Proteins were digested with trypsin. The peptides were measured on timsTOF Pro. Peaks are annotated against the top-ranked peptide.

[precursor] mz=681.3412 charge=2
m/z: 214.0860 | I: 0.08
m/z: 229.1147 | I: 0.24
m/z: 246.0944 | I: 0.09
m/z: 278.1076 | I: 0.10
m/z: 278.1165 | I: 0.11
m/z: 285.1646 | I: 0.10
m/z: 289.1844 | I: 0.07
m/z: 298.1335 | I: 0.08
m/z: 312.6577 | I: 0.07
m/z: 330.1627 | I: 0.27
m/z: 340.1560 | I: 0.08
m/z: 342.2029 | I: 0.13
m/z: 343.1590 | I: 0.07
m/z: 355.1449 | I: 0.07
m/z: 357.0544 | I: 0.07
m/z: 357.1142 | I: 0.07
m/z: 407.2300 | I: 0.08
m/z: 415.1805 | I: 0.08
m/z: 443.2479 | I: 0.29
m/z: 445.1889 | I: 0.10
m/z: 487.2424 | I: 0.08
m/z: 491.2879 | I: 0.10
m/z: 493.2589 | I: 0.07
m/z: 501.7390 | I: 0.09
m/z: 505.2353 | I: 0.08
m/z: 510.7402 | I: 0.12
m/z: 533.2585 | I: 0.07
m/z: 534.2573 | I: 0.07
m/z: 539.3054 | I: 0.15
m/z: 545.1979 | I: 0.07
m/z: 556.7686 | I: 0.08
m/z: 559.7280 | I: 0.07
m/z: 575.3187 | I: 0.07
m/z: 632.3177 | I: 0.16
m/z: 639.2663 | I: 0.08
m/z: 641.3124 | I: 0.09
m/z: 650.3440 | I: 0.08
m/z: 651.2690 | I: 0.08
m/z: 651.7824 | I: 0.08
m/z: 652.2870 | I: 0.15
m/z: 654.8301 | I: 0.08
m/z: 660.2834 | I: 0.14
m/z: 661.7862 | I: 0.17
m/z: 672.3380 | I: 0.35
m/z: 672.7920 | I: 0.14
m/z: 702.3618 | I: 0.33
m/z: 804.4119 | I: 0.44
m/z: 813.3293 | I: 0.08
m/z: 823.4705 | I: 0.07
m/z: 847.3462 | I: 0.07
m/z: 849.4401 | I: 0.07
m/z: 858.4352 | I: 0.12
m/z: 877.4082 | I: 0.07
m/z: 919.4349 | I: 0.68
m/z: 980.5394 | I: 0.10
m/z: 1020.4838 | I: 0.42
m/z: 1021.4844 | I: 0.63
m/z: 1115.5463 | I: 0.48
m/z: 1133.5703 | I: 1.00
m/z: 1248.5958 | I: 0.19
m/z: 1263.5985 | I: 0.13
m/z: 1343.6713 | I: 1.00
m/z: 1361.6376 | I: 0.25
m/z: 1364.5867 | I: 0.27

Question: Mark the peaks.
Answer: b2 at 229.1147, y3 at 289.1844, int N[Deamidated]LT at 330.1627, b3 at 342.2029, int ADDI at 415.1805, b4 at 443.2479, int N[Deamidated]LTD at 445.1889, y10-H2O(2+) at 501.7390, y10(2+) at 510.7402, y6 at 632.3177, b6-H2O at 641.3124, p-H2O(2+) at 672.3380, y8 at 804.4119, y9 at 919.4349, y10 at 1020.4838, y11-H2O at 1115.5463, y11 at 1133.5703, y12 at 1248.5958

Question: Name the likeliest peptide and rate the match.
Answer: IN[Deamidated]LTDTADDIAAK
Confidence: near certain, 99%

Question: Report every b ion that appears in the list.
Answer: b2, b3 and b4.

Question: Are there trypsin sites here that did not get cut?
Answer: Count: 0.

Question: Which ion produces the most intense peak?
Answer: The peak at m/z 1133.5703 is assigned to y11, which represents the last 11 residues (LTDTADDIAAK), charge 1+.